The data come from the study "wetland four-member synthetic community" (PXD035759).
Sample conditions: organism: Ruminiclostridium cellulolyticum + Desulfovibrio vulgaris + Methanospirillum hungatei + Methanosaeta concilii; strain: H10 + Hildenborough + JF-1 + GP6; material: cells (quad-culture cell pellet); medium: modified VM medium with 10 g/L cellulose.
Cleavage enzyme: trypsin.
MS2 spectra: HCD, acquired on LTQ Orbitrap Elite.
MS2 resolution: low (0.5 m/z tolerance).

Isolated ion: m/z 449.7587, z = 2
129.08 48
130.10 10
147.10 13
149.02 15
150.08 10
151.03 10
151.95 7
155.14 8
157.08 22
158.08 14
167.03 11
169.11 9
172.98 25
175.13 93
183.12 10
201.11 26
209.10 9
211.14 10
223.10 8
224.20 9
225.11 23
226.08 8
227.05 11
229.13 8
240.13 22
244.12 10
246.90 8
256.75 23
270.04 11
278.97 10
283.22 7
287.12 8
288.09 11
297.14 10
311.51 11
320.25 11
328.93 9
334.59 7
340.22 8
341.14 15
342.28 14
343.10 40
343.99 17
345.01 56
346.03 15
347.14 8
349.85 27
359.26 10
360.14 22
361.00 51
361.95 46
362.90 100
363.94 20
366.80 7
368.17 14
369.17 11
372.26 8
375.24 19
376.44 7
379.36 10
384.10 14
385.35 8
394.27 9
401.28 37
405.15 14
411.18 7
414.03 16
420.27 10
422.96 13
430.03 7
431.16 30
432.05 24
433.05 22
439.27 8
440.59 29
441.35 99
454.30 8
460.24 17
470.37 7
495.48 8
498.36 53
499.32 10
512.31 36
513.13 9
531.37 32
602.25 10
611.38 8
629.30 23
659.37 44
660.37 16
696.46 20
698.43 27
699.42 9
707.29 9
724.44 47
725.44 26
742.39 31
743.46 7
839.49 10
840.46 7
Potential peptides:
#1 RIVEPER	0.95
Modified residues: none
Elemental formula: C38H67N13O12
Calculated mass: 897.5032 Da
Cleavages seen: 4 of 6
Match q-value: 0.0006
Protein match: Glutamate dehydrogenase (Ccel_2430, B8I5M4)
Position in protein: 50-56
Species: Ruminiclostridium cellulolyticum
Ions assigned:
129.08 → a1
175.13 → y1
287.12 → y2-NH3
362.90 → b6++ or y6-H2O++
401.28 → y3
470.37 → a4
498.36 → b4
499.32 → b4 M+1
611.38 → y5-H2O
629.30 → y5
724.44 → b6
742.39 → y6
743.46 → y6 M+1